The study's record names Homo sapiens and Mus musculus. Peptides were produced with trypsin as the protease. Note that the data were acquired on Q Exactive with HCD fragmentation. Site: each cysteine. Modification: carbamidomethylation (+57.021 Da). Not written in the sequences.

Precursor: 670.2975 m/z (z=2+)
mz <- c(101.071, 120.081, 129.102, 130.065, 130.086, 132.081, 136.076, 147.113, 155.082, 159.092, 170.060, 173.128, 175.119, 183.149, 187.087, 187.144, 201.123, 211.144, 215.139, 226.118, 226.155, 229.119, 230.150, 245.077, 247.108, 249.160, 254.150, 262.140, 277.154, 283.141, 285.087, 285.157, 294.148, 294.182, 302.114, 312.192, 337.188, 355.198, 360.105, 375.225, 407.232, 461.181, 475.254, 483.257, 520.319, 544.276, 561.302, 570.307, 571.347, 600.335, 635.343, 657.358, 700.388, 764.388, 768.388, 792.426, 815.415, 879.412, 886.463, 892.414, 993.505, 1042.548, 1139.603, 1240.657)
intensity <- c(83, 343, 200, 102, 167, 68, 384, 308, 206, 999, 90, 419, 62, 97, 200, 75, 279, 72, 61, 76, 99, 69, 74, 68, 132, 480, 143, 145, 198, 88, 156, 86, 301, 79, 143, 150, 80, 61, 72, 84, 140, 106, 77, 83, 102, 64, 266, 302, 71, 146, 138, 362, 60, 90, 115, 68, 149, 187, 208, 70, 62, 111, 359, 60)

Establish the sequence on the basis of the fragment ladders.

With a charge of 2+, the precursor at m/z 670.2975 amounts to 1338.580 Da as a neutral molecule.

y ions read from the C-terminal end; the starting point is water plus a proton (19.018):
y1 147.113: +128.095 = K
y2 294.148: +147.035 = M(+15.99)
y3 407.232: +113.084 = L/I
y4 520.319: +113.087 = L/I
y5 635.343: +115.024 = D
y6 764.388: +129.045 = E
y7 879.412: +115.024 = D
Mass difference, last y ion to MH+: 460.18 = unidentified residues

Combined: [gap 460.18]DEDLLM(+15.99)K. These steps give only the mass of each gap. I and L are not distinguished.

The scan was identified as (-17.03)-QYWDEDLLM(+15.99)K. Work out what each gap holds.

(-17.03)-QYW weighs 460.175, for the gap of 460.18.
Total: 1338.580 Da calculated, 1338.580 Da from the precursor.

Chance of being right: 0.99
Annotation: 147.11 y(1), 294.15 y(2), 407.23 y(3), 520.32 y(4), 635.34 y(5), 764.39 y(6), 879.41 y(7), 461.18 b(3), 129.10 y(1)-18, 130.09 y(1)-17, 230.15 y(2)-64, 571.35 y(5)-64, 700.39 y(6)-64, 815.42 y(7)-64, 247.11 a(2), 360.11 internal-DED, 101.07 immonium Q, 136.08 immonium Y, 159.09 immonium W
Probably mixed in: YILGNPLTPGVTQGPQIDK, 3+, precursor 671.03. Ions: 262.14 y(2), 277.15 b(2), 375.23 y(3), 561.30 b(5), 600.34 y(5), 657.36 y(6), 886.46 y(8), 1042.55 y(10), 1139.60 y(11), 1240.66 y(12)